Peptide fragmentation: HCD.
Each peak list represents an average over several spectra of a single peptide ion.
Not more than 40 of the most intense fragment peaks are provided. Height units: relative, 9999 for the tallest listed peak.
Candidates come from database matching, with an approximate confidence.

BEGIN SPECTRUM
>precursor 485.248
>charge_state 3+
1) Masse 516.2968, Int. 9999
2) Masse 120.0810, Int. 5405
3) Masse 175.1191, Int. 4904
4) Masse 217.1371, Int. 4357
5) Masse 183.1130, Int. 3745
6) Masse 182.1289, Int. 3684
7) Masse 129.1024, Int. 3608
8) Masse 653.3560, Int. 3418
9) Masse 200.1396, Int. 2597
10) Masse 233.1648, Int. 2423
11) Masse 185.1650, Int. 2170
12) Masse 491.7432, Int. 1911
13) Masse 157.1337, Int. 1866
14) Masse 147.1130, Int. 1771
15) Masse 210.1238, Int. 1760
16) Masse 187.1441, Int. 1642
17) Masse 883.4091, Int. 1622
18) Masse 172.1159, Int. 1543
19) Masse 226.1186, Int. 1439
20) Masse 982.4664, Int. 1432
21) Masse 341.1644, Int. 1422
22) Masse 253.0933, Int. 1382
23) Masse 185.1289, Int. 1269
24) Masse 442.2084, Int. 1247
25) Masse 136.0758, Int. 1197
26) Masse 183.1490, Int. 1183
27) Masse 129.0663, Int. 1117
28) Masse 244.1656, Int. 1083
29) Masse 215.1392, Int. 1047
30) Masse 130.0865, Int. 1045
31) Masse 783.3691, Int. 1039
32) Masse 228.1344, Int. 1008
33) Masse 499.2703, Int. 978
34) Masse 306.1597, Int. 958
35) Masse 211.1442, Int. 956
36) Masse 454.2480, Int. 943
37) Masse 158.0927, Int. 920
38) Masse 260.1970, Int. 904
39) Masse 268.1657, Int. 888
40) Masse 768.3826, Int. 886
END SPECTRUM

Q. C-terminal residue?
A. That is arginine (R).

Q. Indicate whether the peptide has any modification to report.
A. No, there is none to report.

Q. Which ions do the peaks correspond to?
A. 175.1191 = y(1), 306.1597 = y(2), 210.1238 = y(3)++, 516.2968 = y(4), 653.3560 = y(5), 768.3826 = y(6), 883.4091 = y(7), 442.2084 = y(7)++, 491.7432 = y(8)++, 228.1344 = b(2), 158.0927 = y(1)-NH3, 499.2703 = y(4)-NH3, 341.1644 = b(3)-H2O, 454.2480 = b(4)-H2O, 783.3691 = b(7)-H2O, 200.1396 = a(2), 183.1490 = int(PL-CO), 211.1442 = int(PL), 253.0933 = int(DH)

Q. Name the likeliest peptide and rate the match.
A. QVMIVDDHPLMR [0.99]

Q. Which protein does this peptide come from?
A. Nitrate/nitrite response regulator protein NarP (narP, P31802), residues 8 to 19.

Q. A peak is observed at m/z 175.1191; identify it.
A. m/z 175.1191: y(1), the last residue (R), charge 1+.

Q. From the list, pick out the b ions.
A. b2.

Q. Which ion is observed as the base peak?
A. The annotation at m/z 516.2968 is y(4), which stands for the last 4 residues (PLMR), charge 1+.